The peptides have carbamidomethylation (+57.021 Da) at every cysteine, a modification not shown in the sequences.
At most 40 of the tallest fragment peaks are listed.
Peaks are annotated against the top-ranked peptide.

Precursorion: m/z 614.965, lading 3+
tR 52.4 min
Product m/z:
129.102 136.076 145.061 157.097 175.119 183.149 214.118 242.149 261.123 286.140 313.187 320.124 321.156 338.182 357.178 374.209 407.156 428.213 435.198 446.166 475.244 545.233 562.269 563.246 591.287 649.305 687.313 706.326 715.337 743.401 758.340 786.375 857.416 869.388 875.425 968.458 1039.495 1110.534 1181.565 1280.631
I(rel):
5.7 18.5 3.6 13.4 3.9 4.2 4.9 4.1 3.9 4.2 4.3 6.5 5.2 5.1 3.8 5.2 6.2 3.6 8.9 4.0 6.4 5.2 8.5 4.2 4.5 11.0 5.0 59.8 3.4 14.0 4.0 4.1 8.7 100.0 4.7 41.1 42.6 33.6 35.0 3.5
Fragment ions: 129.102 [a2], 136.076 [imm. Y], 145.061 [GS internal], 157.097 [b2], 175.119 [y1], 214.118 [AAA internal], 242.149 [VAA internal], 286.140 [DVA internal], 313.187 [VAAA internal], 320.124 [GFD internal], 321.156 [y2-NH3], 338.182 [y2], 357.178 [DVAA internal], 407.156 [SGFD internal], 435.198 [y7 2+], 475.244 [y3], 545.233 [b6-H2O], 562.269 [y4], 563.246 [b6], 591.287 [y11 2+], 649.305 [y5], 706.326 [y6], 715.337 [b8-H2O], 786.375 [b9-H2O], 857.416 [b10-H2O], 869.388 [y7], 875.425 [b10], 968.458 [y8], 1039.495 [y9], 1110.534 [y10], 1181.565 [y11], 1280.631 [y12]
Match: VGSGFDVAAAVYGSSHYR
Estimated confidence: 0.99
Close rivals: n/a
Modifications: none; Formula: C82H119N23O26; Calculated mass: 1841.8697 Da; Observed mass: 1841.873 Da

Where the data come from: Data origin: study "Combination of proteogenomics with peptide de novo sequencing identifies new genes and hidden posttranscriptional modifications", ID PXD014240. Source organism: Sordaria macrospora. Sample details: strain: R19027 (wild type); genotype: wild type; genome: PRJNA391581; material: mycelium; time: 7 days; medium: BMM liquid medium; method: trypsin digestion, pH 8. The digestion used trypsin.